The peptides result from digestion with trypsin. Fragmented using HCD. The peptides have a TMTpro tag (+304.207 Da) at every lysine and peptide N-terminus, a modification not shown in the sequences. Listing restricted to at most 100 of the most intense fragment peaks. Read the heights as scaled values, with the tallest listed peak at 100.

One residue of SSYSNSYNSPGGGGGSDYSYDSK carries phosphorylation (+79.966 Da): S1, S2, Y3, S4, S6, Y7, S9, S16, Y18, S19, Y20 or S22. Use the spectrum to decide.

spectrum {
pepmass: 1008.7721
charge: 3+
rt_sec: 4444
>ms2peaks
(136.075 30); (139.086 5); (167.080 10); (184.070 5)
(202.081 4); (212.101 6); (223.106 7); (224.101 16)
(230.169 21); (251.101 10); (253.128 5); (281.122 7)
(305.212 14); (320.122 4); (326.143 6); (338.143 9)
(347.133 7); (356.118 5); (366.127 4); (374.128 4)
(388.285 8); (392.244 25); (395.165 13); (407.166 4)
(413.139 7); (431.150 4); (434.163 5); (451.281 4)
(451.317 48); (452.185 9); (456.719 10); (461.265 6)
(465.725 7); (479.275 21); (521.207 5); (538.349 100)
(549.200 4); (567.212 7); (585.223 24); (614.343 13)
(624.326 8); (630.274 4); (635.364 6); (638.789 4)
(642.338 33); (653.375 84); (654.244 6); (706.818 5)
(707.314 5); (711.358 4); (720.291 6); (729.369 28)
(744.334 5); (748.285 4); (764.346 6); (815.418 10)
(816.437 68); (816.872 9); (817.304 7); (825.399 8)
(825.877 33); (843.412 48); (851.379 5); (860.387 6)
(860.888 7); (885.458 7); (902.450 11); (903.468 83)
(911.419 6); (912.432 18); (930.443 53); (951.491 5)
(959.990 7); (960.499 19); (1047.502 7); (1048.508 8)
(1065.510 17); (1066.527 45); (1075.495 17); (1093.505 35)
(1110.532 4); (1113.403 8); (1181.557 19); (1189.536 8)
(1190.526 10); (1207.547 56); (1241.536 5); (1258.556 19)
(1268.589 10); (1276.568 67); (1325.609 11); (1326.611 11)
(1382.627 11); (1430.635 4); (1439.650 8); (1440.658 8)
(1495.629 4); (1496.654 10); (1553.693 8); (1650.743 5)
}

The signal assigned to b7 at 1093.505 and b8 at 1207.547 is compatible with S9 and not with Y7. b6 at 930.443, b7 at 1093.505 and b8 at 1207.547: consistent with S9, not with S6. The signal assigned to b5 at 843.412, b6 at 930.443 and b8 at 1207.547 is compatible with S9 and not with S4. The modified site is S9, giving SSYSNSYNS[Phospho]PGGGGGSDYSYDSK.

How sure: 99%
Fragment matches: 136.075 [imm Y], 184.070 [SN-18 internal], 202.081 [SN internal], 212.101 [PGG internal], 223.106 [SY-28 internal], 251.101 [SY internal], 305.212 [cleaved tag], 326.143 [PGGGG internal], 366.127 [SDY internal], 392.244 [b1], 451.281 [a2], 451.317 [y1], 461.265 [b2-18], 479.275 [b2], 538.349 [y2], 614.343 [a3], 624.326 [b3-18], 635.364 [y3-18], 642.338 [b3], 653.375 [y3], 711.358 [b4-18], 729.369 [b4], 815.418 [a5], 816.437 [y4], 816.872 [y14-18^2], 825.399 [b5-18], 825.877 [y14^2], 843.412 [b5], 860.387 [y15-98^2], 860.888 [y15-98^2 isotope], 885.458 [y5-18], 902.450 [a6], 903.468 [y5], 912.432 [b6-18], 930.443 [b6], 1065.510 [a7], 1066.527 [y6], 1075.495 [b7-18], 1093.505 [b7], 1181.557 [y7], 1189.536 [b8-18], 1190.526 [b8-17], 1207.547 [b8], 1268.589 [y8], 1276.568 [b9-98], 1325.609 [y9], 1326.611 [y9 isotope], 1382.627 [y10], 1430.635 [b11-98], 1439.650 [y11], 1440.658 [y11 isotope], 1553.693 [y13], 1650.743 [y14]